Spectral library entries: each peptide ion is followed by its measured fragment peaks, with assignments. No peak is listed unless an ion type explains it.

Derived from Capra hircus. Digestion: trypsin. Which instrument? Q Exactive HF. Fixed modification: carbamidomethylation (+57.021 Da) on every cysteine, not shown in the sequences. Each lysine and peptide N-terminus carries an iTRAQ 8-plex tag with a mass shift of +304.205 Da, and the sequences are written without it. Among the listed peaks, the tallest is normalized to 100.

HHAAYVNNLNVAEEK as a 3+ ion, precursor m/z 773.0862
- 993.549, 8 <y6+>
- 879.513, 6 <y5+>
- 780.437, 27 <y4+>
- 721.401, 27 <b4+>
- 719.876, 7 <b10++>
- 709.405, 16 <y3+>
- 691.395, 8 <y3-H2O+>
- 662.860, 8 <b9++>
- 650.365, 24 <b3+>
- 606.314, 45 <b8++>
- 597.800, 15 <b8-NH3++>
- 580.358, 21 <y2+>
- 579.332, 25 <b2+>
- 551.334, 11 <a2+>
- 549.291, 40 <b7++>
- 492.270, 22 <b6++>
- 451.314, 27 <y1+>
- 442.736, 79 <b5++>
- 442.268, 58 <b1+>
- 414.275, 16 <a1+>
- 361.204, 100 <b4++>
- 328.158, 5 <int. VNN>
- 325.686, 64 <b3++>
- 306.144, 6 <int. AAY>
- 305.210, 18 <whole tag>
- 290.168, 31 <b2++>
- 280.140, 4 <int. HAA>
- 263.140, 6 <int. YV>
- 229.093, 9 <int. NN>
- 228.135, 13 <int. NL>
- 214.120, 10 <int. VN>
- 209.104, 8 <int. HA>
- 200.140, 8 <int. NL-CO>
- 186.125, 10 <int. VN-CO>
- 171.112, 4 <int. VA>
- 136.076, 15 <imm Y>
- 110.071, 36 <imm H>
Confidence: 99%